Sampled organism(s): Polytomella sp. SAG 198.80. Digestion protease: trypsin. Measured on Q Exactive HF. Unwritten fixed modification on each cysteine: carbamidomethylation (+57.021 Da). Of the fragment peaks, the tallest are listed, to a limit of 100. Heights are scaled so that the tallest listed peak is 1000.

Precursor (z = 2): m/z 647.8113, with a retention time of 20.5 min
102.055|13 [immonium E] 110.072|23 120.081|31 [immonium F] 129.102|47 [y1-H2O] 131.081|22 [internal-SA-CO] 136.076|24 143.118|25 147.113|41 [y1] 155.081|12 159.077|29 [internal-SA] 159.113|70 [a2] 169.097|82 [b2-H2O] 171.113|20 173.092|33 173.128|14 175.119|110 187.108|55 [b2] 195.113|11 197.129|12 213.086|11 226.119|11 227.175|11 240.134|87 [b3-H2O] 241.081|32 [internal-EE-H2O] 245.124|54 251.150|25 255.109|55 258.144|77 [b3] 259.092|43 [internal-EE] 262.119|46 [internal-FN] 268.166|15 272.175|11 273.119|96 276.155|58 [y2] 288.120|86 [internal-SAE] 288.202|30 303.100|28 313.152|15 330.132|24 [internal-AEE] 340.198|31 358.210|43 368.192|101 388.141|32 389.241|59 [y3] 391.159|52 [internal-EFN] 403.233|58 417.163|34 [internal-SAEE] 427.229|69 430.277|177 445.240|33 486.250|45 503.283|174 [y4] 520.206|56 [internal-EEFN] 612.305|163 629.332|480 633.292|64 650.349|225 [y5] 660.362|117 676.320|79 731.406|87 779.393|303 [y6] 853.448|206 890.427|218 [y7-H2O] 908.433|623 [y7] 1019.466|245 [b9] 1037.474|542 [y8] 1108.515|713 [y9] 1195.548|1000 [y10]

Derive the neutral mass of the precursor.
Neutral mass = 2 × (m/z − 1.00728) = 1293.608 Da.

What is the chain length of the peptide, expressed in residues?
Number of residues: 11.

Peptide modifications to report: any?
Nope.

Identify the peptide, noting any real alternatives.
VSAEEEFNIEK [0.99]

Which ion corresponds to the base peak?
The peak at m/z 1195.548 belongs to y10, i.e. the last 10 residues (SAEEEFNIEK), charge 1+.

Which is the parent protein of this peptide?
Uncharacterized protein (PPAR00522_LOCUS2687, A0A7S0YAU0, Polytomella parva), residues 30 to 40.

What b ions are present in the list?
b2, b3 and b9.